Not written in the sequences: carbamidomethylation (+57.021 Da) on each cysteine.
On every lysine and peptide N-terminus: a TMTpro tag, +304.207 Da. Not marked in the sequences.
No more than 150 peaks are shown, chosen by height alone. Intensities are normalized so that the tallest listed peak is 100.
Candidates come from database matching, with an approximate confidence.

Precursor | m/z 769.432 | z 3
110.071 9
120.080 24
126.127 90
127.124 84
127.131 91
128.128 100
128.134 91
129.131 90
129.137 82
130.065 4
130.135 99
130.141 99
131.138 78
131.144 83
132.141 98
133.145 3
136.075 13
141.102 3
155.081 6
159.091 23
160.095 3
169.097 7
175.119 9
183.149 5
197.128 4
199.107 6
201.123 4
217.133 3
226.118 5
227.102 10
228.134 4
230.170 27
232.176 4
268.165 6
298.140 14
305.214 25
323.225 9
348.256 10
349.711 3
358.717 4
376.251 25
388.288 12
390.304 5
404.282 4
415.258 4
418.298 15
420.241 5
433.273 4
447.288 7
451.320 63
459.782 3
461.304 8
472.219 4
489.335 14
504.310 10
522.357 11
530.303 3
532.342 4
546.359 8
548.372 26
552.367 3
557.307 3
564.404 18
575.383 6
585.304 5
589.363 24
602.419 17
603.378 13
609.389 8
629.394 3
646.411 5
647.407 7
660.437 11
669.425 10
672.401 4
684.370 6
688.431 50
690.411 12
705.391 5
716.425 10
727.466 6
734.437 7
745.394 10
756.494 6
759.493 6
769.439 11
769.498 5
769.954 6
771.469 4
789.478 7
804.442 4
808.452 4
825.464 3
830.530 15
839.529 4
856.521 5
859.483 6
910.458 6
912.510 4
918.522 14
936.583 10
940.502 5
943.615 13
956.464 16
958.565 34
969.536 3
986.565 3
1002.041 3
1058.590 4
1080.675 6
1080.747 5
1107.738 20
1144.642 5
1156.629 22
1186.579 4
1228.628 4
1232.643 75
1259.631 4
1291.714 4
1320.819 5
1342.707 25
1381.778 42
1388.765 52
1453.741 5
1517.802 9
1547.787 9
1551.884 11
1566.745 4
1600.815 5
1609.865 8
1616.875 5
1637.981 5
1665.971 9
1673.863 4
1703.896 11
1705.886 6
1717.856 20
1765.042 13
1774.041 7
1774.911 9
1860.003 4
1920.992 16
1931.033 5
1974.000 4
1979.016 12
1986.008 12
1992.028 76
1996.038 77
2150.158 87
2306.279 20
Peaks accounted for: nothing assigned
Match: unassigned

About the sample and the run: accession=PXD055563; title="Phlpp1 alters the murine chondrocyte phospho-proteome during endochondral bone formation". Taxonomy: Mus musculus. Recorded for this sample: material: chondrocytes; extract: total protein (unenriched); fraction: 08. Protein digestion was performed with trypsin. Analysis was carried out on Orbitrap Fusion Lumos.